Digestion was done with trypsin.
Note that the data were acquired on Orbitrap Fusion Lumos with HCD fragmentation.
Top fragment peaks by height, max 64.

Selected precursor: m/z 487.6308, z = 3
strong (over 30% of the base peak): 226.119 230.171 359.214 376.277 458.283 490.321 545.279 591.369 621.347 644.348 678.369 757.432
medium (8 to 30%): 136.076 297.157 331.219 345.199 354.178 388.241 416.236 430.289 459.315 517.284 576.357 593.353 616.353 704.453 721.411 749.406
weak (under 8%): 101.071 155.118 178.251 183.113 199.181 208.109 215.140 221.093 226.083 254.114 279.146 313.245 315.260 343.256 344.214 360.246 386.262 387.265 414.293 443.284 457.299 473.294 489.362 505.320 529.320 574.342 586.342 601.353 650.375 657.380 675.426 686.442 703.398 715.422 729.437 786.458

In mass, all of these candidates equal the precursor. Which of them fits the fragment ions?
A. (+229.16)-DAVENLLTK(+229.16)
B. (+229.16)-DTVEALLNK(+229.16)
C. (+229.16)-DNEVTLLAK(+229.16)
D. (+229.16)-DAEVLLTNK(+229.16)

D - (+229.16)-DAEVLLTNK(+229.16).

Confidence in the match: 99%
Fragment matches:
376.28	y1
490.32	y2
591.37	y3
704.45	y4
345.20	b1
416.24	b2
545.28	b3
644.35	b4
757.43	b5
473.29	y2-17
574.34	y3-17
686.44	y4-18
344.21	y4-17^2
388.24	a2
517.28	a3
616.35	a4
729.44	a5
215.14	int(LT)
230.17	tag ion